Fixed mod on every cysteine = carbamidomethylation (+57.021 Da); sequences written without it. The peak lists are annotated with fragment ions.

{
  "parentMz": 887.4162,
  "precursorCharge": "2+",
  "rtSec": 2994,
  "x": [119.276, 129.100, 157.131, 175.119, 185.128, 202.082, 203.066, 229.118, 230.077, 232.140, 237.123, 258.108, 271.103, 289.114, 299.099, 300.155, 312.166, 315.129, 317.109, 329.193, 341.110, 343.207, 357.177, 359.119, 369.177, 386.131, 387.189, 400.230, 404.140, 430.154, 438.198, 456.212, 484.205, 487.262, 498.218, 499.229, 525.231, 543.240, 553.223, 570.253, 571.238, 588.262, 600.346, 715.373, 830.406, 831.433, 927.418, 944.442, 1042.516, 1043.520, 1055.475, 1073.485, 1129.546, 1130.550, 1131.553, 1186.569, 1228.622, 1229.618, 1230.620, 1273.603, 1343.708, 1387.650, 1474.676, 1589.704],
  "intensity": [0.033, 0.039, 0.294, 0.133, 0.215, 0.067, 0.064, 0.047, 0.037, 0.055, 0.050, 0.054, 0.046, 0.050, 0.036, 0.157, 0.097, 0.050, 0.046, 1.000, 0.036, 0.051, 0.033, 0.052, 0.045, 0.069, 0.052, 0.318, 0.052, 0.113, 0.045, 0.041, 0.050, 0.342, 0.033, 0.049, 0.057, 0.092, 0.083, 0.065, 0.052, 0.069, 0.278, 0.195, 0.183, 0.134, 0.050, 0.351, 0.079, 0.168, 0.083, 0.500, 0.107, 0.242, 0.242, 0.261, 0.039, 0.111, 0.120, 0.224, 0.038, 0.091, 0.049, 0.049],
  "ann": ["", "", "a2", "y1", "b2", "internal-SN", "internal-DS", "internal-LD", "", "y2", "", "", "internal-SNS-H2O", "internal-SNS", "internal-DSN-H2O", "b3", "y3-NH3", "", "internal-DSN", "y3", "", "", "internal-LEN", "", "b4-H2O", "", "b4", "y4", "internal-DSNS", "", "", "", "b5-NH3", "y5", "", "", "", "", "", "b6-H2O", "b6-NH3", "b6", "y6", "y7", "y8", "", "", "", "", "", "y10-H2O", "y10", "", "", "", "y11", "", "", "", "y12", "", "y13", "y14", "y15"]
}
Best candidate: ALDSNSLENDDLSAPGR
Confidence: high, 99%
Could also be: none close
Formula: C71H116N22O31 | Calculated mass: 1772.8177 Da | Precursor error: +0.1 ppm | Intensity explained: 67% | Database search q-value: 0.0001 | Protein match: Leucine-rich repeat flightless-interacting protein 1 (LRRFIP1, Q32MZ4) | Protein positions: 763-779
Likely interfering peptide: DGGEALVSPDGTVTEAPR (2+, m/z 885.93): 230.08 -> b3, 343.21 -> y3, 359.12 -> b4, 430.15 -> b5, 543.24 -> b6, 1042.52 -> y10, 1129.55 -> y11, 1228.62 -> y12

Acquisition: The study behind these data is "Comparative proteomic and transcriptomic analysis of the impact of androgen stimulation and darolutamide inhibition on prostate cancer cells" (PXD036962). Taxonomy: Homo sapiens. Experimental condition: strain: VCaP; material: prostate cancer cell line. Protease for the digest: trypsin. Instrument = Q Exactive Plus; fragmentation = HCD.